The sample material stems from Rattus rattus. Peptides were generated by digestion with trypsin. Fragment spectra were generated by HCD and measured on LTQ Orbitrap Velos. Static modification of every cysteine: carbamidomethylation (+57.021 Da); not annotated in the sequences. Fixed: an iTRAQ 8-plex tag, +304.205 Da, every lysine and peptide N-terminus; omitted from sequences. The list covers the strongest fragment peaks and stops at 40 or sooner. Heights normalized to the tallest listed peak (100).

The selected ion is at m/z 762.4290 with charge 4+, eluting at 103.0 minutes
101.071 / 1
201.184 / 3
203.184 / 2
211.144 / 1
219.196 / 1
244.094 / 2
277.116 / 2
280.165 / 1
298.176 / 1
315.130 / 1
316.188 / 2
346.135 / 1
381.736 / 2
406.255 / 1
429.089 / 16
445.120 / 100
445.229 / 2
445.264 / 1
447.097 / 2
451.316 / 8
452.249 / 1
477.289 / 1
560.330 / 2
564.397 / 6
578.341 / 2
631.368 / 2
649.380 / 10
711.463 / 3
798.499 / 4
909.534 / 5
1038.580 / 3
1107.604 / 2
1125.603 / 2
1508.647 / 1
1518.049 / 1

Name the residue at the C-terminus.
It is lysine (K).

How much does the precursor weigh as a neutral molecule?
It comes to 3045.687 Da, via (m/z − 1.00728) × 4.

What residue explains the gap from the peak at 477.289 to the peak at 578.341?
gap=101.052; residue=threonine (T); residue mass=101.048

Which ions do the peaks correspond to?
451.32: y1 +K
564.40: y2 +L
711.46: y3 +F
798.50: y4 +S
406.26: b1 +T
477.29: b2 +A
578.34: b3 +T
649.38: b4 +A
909.53: b6 +LF
1038.58: b7 +E
1125.60: b8 +S
560.33: b3-18
631.37: b4-18
1107.60: b8-18
280.17: int. SPL-18
298.18: int. SPL
315.13: int. QDA
101.07: imm(Q)

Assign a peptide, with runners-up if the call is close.
1. TATALFESPLSATVQDALQSFLK: 99%